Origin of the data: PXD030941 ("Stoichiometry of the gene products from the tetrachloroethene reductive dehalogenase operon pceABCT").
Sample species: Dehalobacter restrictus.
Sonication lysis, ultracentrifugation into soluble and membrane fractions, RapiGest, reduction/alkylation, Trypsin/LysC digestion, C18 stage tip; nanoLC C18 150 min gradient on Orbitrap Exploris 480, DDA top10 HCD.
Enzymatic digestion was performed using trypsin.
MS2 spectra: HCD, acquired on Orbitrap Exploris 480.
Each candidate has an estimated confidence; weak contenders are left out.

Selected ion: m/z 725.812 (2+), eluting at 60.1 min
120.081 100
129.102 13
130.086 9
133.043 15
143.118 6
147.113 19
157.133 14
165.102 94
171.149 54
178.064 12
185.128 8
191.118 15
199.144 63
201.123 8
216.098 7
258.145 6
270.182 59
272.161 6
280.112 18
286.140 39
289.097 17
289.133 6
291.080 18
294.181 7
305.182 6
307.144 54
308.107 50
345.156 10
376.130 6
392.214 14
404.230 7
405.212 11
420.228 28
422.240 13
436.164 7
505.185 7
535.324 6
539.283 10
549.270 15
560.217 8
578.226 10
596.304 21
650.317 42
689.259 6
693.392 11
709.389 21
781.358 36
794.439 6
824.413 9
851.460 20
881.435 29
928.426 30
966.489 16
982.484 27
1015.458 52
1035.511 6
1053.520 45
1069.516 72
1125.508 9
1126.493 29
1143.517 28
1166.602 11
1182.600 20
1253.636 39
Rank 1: FC[+57.0215]QSFMTELC[+57.0215]K
Estimated probability: 99%
PTMs: carbamidomethylation on C2 and carbamidomethylation on C10 | Molecular formula: C62H95N15O19S3 | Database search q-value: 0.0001 | From protein: Glutamate dehydrogenase (GQ588_12140, A0A857DL77) | Organism: Dehalobacter restrictus | Order not shown by the fragments: F1-C2
Ion assignments:
120.081,immonium F
129.102,y1-H2O
130.086,y1-NH3
133.043,immonium C(cam)
147.113,y1
280.112,a2
289.133,y2-H2O
307.144,y2
308.107,b2
376.130,internal C[+57.0215]QS
420.228,y3
436.164,b3
505.185,b4-H2O
549.270,y4
650.317,y5
781.358,y6
928.426,y7
1015.458,y8
1125.508,y9-H2O
1126.493,y9-NH3
1143.517,y9
Likely also present: VVALSTGDLGFSSAK [z=2] - b2 199.144, b3 270.182, y3 305.182, y4 392.214, y5 539.283, y6 596.304, y7 709.389, y8 824.413, y9 881.435, y10 982.484, y11 1069.516, y12 1182.600, y13 1253.636